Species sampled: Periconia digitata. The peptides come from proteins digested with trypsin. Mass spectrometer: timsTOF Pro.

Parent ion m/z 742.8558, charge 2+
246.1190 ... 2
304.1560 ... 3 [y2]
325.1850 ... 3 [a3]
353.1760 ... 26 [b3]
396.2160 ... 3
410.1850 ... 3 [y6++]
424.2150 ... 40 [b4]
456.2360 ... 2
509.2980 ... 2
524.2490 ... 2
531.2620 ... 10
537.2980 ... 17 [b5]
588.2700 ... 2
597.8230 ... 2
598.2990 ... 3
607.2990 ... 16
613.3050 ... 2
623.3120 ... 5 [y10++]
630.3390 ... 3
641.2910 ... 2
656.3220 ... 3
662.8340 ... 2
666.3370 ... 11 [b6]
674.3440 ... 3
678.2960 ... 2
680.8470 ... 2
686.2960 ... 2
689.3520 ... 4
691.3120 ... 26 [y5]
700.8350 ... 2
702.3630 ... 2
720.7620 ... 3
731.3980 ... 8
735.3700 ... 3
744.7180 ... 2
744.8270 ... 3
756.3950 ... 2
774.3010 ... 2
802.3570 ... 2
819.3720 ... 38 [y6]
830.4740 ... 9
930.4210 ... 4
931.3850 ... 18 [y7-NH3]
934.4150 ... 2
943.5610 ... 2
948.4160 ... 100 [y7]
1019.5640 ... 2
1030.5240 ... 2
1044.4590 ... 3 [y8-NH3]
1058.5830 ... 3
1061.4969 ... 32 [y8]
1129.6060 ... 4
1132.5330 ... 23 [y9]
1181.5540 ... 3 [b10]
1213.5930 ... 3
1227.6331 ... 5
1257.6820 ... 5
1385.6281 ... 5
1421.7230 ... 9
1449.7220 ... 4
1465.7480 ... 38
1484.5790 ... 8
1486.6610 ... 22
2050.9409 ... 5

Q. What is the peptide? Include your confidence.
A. [Gln->pyro-Glu]-QQLAIEQC[Carbamidomethyl]NIER
Reliability: 99%